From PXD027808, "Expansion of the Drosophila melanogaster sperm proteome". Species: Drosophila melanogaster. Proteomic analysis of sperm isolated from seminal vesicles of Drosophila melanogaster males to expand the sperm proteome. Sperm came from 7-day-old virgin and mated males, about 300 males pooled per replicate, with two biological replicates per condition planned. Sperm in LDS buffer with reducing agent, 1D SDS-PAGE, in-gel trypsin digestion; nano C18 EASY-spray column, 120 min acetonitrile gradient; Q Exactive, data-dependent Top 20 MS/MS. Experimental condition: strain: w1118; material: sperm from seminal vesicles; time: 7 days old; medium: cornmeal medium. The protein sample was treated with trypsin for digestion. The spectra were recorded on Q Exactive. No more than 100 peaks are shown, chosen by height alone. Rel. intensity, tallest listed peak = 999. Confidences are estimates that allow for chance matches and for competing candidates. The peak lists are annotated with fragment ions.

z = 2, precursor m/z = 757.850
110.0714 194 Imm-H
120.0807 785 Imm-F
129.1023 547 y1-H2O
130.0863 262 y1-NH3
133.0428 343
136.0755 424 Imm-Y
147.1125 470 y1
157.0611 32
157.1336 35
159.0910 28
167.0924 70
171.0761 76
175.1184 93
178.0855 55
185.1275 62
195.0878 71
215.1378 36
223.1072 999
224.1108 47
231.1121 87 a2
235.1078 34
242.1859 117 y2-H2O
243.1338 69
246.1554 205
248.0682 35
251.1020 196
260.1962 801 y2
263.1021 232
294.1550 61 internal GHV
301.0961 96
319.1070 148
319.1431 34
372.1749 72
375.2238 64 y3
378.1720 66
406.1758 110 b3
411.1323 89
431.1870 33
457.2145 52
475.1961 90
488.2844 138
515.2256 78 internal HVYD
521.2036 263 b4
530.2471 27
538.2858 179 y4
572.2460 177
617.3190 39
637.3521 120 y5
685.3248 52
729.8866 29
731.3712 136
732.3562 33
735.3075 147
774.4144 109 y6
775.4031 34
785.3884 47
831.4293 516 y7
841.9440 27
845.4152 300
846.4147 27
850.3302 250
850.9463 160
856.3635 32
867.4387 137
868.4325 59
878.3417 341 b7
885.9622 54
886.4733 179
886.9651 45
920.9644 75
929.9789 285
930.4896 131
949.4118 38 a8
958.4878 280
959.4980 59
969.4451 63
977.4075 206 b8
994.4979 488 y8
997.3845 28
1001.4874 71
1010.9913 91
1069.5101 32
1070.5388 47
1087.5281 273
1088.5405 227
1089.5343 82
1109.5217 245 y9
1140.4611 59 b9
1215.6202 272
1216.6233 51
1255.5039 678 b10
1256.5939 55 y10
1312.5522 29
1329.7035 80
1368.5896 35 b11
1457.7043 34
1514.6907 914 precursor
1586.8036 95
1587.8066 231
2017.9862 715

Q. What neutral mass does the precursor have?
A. Applying (m/z − 1.00728) × 2 yields 1513.685 Da.

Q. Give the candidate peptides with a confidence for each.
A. [Gln->pyro-Glu]-QFFDYGHVYDLK, probability 99%
Likely also present: SYC[Carbamidomethyl]SALEELKELNNEIEAR (3+), giving 175.1184 -> y1, 246.1554 -> y2, 251.1020 -> b2, 411.1323 -> b3, 488.2844 -> y4, 731.3712 -> y6, 845.4152 -> y7, 958.4878 -> y8, 1087.5281 -> y9, 1586.8036 -> y13, 2017.9862 -> y17